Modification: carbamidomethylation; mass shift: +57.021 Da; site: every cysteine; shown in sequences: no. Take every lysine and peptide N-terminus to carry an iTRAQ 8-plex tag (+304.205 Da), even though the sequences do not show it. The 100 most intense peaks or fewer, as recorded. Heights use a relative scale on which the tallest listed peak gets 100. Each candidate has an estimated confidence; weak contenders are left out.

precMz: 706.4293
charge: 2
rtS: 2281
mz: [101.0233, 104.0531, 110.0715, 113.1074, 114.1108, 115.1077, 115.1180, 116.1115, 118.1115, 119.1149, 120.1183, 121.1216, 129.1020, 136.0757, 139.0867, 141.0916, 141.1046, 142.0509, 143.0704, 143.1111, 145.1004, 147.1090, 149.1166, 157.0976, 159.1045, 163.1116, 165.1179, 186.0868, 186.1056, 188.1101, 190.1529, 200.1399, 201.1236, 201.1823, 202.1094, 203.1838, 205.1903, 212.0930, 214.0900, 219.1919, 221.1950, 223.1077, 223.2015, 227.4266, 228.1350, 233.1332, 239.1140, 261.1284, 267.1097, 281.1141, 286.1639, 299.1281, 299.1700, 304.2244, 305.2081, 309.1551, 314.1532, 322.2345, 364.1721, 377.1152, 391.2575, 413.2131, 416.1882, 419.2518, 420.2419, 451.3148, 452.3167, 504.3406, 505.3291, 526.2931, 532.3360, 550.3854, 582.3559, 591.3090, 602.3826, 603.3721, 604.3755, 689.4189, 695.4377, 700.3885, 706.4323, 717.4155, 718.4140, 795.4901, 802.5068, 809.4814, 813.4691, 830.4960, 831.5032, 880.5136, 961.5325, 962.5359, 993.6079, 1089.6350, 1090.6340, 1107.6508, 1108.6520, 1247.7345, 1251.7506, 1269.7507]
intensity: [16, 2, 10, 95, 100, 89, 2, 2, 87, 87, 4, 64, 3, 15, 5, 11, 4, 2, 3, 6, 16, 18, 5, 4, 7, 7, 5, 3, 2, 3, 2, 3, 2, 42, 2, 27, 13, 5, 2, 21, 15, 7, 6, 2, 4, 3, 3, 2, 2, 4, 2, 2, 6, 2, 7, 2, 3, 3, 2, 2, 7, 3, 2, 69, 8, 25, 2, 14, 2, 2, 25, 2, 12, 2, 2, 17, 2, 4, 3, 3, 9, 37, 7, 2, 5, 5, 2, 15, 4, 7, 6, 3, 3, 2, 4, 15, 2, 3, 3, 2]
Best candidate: NIANIMK
Posterior probability: 99%
Modifications: only the fixed ones
Chemical formula: C48[13C]14H110N16[15N]2O16S
Mass error: -2.7 ppm
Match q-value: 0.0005
Measured neutral mass: 1410.844 Da
Order taken from the database: none
Peak identities:
  451.3148 y1 +K
  582.3559 y2 +M
  695.4377 y3 +I
  809.4814 y4 +N
  880.5136 y5 +A
  993.6079 y6 +I
  419.2518 b1 +N
  532.3360 b2 +I
  603.3721 b3 +A
  717.4155 b4 +N
  830.4960 b5 +I
  961.5325 b6 +M
  700.3885 b4-NH3
  813.4691 b5-NH3
  391.2575 a1
  504.3406 a2
  689.4189 a4
  802.5068 a5
  299.1700 internal IAN
  104.0531 immonium M
  305.2081 cleaved tag
  113.1074 reporter ion
  114.1108 reporter ion
  115.1077 reporter ion
  115.1180 reporter ion
  116.1115 reporter ion
  118.1115 reporter ion
  119.1149 reporter ion
  120.1183 reporter ion
  121.1216 reporter ion
  452.3167 y1 13C
  604.3755 b3 13C
  718.4140 b4 13C
  831.5032 b5 13C
  962.5359 b6 13C

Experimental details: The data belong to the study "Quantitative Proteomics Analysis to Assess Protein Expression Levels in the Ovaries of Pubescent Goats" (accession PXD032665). The sample analysed here came from Capra hircus. Recorded for this sample: strain: Anhui white goat; material: ovary; itraq mix: prepubertal and pubertal ovaries. The digestion used trypsin. Spectra from Q Exactive HF.